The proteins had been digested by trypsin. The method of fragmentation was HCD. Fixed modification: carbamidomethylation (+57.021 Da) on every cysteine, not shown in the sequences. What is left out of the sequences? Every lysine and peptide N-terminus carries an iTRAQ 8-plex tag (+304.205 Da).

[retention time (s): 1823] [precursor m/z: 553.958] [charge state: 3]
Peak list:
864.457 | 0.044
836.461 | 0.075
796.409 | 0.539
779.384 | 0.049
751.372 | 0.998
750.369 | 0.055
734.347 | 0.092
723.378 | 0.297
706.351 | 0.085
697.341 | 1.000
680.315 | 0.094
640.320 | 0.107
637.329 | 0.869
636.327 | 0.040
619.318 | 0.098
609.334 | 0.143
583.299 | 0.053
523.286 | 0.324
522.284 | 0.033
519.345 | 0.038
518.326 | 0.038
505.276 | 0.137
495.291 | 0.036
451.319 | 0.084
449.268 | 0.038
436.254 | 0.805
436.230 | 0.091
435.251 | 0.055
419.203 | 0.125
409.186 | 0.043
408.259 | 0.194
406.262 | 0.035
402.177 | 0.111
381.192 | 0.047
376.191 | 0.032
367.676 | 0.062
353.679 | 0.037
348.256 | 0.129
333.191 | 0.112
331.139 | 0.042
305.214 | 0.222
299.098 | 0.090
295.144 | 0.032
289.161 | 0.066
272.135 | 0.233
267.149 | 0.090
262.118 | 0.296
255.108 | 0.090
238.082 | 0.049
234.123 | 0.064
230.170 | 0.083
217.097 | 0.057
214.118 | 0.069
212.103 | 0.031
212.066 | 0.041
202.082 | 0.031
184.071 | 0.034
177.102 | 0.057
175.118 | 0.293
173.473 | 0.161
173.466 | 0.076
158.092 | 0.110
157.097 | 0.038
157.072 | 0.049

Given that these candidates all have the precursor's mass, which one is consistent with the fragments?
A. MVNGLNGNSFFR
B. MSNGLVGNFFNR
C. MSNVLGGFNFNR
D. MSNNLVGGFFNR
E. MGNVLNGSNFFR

Choose D, MSNNLVGGFFNR.

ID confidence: near certain
Interpreted peaks: {"697.341": "y6", "751.372": "b4", "637.329": "b3", "436.254": "b1", "796.409": "y7", "523.286": "b2", "723.378": "a4", "262.118": "internal FN", "175.118": "y1", "272.135": "y2-NH3", "305.214": "tag ion", "408.259": "a1", "609.334": "a3", "505.276": "b2-H2O", "419.203": "y3-NH3", "158.092": "y1-NH3", "640.320": "y5", "619.318": "b3-H2O", "680.315": "y6-NH3", "734.347": "b4-NH3", "436.230": "y3", "267.149": "internal FF-CO", "836.461": "a5", "214.118": "internal VGG", "289.161": "y2", "234.123": "internal FN-CO", "583.299": "y4", "779.384": "y7-NH3", "864.457": "b5", "409.186": "internal FFN", "157.097": "internal VG", "495.291": "a2", "184.071": "internal SN-H2O", "295.144": "internal FF", "202.082": "internal SN"}